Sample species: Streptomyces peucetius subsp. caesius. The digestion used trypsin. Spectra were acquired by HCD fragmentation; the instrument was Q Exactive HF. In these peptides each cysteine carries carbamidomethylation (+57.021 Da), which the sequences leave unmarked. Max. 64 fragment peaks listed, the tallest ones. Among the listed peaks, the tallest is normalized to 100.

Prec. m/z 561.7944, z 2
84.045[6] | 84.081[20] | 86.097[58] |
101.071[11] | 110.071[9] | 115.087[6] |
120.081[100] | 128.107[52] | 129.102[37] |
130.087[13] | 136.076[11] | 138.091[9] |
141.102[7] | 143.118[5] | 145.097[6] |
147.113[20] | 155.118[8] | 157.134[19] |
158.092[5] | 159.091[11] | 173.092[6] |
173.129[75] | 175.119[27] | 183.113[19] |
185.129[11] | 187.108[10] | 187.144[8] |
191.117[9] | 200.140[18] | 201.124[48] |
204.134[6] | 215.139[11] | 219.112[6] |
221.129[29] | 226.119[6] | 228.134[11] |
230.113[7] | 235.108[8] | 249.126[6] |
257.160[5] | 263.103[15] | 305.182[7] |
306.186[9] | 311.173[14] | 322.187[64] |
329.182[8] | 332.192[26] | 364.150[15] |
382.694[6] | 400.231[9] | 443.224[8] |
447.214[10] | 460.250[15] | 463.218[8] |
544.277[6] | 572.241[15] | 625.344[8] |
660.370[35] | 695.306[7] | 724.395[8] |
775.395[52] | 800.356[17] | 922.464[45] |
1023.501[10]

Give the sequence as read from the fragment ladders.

Since the precursor at m/z 561.7944 has charge 2+, its neutral mass is 1121.574 Da.

Take water plus a proton (19.018) as the start and read the y series from the C-terminus:
y1 147.113: +128.095 = K
y3 332.192: +185.079 = a gap that could be A + N, or G + Q
y4 460.250: +128.058 = Q
y6 660.370: +200.120 = a gap that could be L/I + S, or T + V
y7 775.395: +115.025 = D
y8 922.464: +147.069 = F
y9 1023.501: +101.037 = T
Last y ion to whole peptide (MH+): 99.08 = V

Stepping through the b ions from the N-terminus, beginning from a proton (1.007):
b2 201.124: +200.117 = a gap that could be L/I + S, or T + V
b4 463.218: +262.094 = a gap that could be D + F, or M + M

That gives VTFD{200.120}Q{185.079}K; these steps do not settle the rest.

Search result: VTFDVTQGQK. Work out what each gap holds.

The gap of 200.120 is VT, calculated 200.116.
The gap of 185.079 is GQ, calculated 185.080.
Calculated mass 1121.572 Da; observed 1121.574 Da.

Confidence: almost certain
Identified fragments: Imm-Q-NH3 at 84.05; Imm-K-NH3 at 84.08; Imm-Q at 101.07; Imm-F at 120.08; y1-H2O at 129.10; y1-NH3 at 130.09; y1 at 147.11; a2 at 173.13; b2-H2O at 183.11; b2 at 201.12; int. TF-CO at 221.13; int. TQ at 230.11; int. FD-CO at 235.11; int. TF at 249.13; y2-H2O at 257.16; int. FD at 263.10; int. VTQ-H2O at 311.17; int. VTQ at 329.18; y3 at 332.19; int. TFD at 364.15; y4-NH3 at 443.22; y4 at 460.25; b4 at 463.22; b5-H2O at 544.28; y6 at 660.37; y7 at 775.40; y8 at 922.46; y9 at 1023.50